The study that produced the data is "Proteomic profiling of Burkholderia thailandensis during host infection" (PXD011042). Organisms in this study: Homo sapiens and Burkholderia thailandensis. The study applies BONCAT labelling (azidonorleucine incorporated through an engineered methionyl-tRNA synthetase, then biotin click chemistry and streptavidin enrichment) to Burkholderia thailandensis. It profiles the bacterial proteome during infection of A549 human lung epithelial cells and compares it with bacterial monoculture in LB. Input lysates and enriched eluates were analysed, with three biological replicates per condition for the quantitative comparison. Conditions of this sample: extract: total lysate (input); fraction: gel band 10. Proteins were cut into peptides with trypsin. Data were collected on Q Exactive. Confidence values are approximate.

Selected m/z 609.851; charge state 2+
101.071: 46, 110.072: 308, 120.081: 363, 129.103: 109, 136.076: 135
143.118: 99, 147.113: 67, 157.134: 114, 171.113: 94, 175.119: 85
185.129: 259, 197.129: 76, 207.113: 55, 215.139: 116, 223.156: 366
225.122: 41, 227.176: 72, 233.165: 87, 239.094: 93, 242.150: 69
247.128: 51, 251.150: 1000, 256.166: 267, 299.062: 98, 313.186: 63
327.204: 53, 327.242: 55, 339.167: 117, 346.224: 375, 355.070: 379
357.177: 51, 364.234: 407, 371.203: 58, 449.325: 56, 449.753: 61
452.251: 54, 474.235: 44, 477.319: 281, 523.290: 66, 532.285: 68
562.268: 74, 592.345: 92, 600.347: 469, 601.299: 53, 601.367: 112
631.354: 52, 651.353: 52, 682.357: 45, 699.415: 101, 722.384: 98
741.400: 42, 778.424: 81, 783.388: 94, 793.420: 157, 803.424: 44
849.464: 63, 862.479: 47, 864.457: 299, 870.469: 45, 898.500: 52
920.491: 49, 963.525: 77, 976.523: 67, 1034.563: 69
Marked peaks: immonium Q = 101.071, immonium F = 120.081, y1-H2O = 129.103, y1 = 147.113, a2 = 157.134, b2 = 185.129, int. AAV = 242.150, b3 = 256.166, int. AAVA = 313.186, y4 = 452.251, y5 = 523.290, y6 = 651.353, y7 = 722.384, y8 = 793.420, y9 = 864.457, y10 = 963.525, y11 = 1034.563
Candidates: {"LAAVAAAQAGFTK": 0.90}
Mods: none
Elemental formula: C55H91N15O16
Theoretical neutral mass: 1217.6768 Da
Species: Burkholderia thailandensis